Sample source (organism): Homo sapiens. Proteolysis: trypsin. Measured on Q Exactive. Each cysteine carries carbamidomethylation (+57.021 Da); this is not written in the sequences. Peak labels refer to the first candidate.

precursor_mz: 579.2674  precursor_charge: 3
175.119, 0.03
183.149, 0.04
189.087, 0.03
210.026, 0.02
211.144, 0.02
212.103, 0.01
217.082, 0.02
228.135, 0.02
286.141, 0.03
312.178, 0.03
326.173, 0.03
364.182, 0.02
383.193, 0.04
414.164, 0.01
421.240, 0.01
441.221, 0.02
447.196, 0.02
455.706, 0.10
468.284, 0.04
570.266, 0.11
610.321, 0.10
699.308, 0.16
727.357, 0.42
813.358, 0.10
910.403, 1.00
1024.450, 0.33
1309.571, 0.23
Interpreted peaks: 175.119 y1, 312.178 y2, 441.221 y3, 570.266 y4, 699.308 y5, 813.358 y6, 910.403 y7, 455.706 y7^2, 1024.450 y8, 1309.571 y11, 217.082 b2, 447.196 y7-NH3^2, 189.087 a2, 286.141 a3, 183.149 internal PI-CO, 211.144 internal PI, 212.103 internal NP, 228.135 internal LN, 326.173 internal PID, 383.193 internal PIDG, 610.321 internal PIDGLN
Call: SEPIDGLNPNEEEHR
Confidence: confident, 99%
Chemical formula: C71H110N22O29
Calculated mass: 1734.7809 Da
Bond coverage: 10 of 14
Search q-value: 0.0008
Protein: Platelet glycoprotein 4 (CD36, P16671)
Residues: 354-368
Organism: Homo sapiens
Specificity: one end was not made by the enzyme